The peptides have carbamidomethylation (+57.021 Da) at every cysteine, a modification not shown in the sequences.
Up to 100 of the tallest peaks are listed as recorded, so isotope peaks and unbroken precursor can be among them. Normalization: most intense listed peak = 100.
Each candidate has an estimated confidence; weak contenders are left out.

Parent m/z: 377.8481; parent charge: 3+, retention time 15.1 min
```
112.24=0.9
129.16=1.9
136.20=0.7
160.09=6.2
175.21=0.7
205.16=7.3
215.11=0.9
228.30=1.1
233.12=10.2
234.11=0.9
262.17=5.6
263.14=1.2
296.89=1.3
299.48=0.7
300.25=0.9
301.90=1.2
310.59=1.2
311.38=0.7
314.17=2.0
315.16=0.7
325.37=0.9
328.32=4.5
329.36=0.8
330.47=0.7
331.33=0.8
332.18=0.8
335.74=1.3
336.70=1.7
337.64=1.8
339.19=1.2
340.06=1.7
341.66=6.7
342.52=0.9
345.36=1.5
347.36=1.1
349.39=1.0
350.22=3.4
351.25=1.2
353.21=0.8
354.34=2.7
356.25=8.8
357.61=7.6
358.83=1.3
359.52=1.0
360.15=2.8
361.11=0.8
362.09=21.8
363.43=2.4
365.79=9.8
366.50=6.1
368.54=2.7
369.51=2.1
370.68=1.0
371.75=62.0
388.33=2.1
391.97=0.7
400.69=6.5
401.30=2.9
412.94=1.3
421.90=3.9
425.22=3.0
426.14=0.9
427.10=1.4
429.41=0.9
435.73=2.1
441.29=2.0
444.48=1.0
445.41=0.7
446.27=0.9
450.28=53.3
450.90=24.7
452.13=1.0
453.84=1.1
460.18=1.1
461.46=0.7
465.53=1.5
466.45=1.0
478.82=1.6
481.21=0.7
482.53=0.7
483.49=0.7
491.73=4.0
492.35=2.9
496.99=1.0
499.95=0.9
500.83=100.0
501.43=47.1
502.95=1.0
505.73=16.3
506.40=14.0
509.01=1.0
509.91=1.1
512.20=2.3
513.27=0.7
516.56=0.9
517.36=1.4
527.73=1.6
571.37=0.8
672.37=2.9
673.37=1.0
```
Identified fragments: [(262.17, "y2"), (425.22, "y3"), (512.20, "y4"), (672.37, "y5"), (400.69, "y6 2+"), (450.28, "y7 2+"), (500.83, "y8 2+"), (233.12, "b2"), (354.34, "b6 2+"), (435.73, "b7 2+"), (205.16, "a2"), (371.75, "p-H2O 3+"), (426.14, "y3 isotope"), (513.27, "y4 isotope"), (673.37, "y5 isotope")]
Peptide: MTVKCSYSR - confident, 99%
Modifications: only the fixed ones
Formula: C46H78N14O15S2
Calculated monoisotopic mass: 1130.5213 Da
Precursor error: +1.1 ppm
Bonds covered: 7 of 8
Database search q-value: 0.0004
Precursor neutral mass: 1130.522 Da
Residues whose order the peaks leave open: S8-R9

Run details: Synthetic tryptic peptide pools, 1 h LC gradient, Orbitrap Fusion Lumos, DDA with HCD, ion trap CID, ETD fragmentation methods. The sample: run type: standard; material: synthetic tryptic peptide pool. Fragmentation mode: CID. Low-resolution MS/MS; allow 0.5 m/z on fragment masses. Origin: chemical peptide synthesis.